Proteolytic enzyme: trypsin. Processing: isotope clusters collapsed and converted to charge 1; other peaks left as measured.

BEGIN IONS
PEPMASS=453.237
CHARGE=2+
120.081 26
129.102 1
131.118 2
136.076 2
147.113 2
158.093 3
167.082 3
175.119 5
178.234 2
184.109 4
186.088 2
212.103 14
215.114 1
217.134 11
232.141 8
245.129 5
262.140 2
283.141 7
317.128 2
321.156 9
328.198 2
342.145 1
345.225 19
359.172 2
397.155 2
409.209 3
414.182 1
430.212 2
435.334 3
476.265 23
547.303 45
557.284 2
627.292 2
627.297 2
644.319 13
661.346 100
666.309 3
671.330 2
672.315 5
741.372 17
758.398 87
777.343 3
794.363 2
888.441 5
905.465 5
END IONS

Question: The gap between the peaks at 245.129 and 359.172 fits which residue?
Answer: Gap of 114.043 observed, consistent with residue mass 114.043 for asparagine (N).

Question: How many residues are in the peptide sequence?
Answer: Residues: 8.

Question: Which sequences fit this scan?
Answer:
#1 FPNAMLGR (confident, 99%)

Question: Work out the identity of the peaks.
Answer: y1 (175.119), y2 (232.141), y3 (345.225), y4 (476.265), y5 (547.303), y6 (661.346), y7 (758.398), b2 (245.129), b3 (359.172), b4 (430.212), y1-NH3 (158.093), y2-NH3 (215.114), y3-NH3 (328.198), y6-NH3 (644.319), y7-NH3 (741.372), b3-NH3 (342.145), a2 (217.134), parent (905.465), int(PN-CO) (184.109), int(NA) (186.088), int(PN) (212.103), int(PNA) (283.141), int(NAM) (317.128), int(PNAM) (414.182), F immonium (120.081)

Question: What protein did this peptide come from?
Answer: SFRICE_000145 (LOC118276001, A0A2H1W8M4, Spodoptera frugiperda), residues 29 to 36; the same sequence is also encoded elsewhere (other genes: 1).

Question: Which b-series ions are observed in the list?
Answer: b2, b3 and b4.